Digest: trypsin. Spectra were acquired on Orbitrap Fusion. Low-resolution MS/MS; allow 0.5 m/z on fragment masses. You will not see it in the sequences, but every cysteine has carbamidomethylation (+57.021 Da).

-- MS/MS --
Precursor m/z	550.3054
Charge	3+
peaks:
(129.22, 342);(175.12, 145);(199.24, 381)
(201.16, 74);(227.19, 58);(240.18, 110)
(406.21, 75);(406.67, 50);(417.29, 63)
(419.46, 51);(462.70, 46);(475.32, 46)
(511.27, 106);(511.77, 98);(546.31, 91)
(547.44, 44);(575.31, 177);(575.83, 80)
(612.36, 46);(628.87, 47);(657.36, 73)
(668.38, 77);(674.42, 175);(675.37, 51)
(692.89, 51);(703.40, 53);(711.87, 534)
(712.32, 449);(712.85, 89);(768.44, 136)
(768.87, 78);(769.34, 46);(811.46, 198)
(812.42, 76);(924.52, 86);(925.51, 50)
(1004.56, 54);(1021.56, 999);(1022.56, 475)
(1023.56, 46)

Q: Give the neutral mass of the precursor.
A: 1647.894 Da, the result of (m/z minus 1.00728) times 3.

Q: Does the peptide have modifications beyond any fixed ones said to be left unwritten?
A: No, there is none to report.

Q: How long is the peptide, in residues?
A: Its length is 14 residues.

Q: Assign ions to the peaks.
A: 175.12 y1 +R | 417.29 y3 +LE | 546.31 y4 +E | 674.42 y5 +Q | 811.46 y6 +H | 406.21 y6^2 | 924.52 y7 +L | 462.70 y7^2 | 1021.56 y8 +P | 511.27 y8^2 | 575.31 y9^2 +K | 668.38 y11^2 +GE | 711.87 y12^2 +S | 768.44 y13^2 +L | 227.19 b2 +LL | 657.36 y5-17 | 1004.56 y8-17 | 199.24 a2 | 547.44 y4 iso1 | 675.37 y5 iso1 | 812.42 y6 iso1 | 925.51 y7 iso1 | 1022.56 y8 iso1

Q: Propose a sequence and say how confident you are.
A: LLSGEKPLHQELER (confident)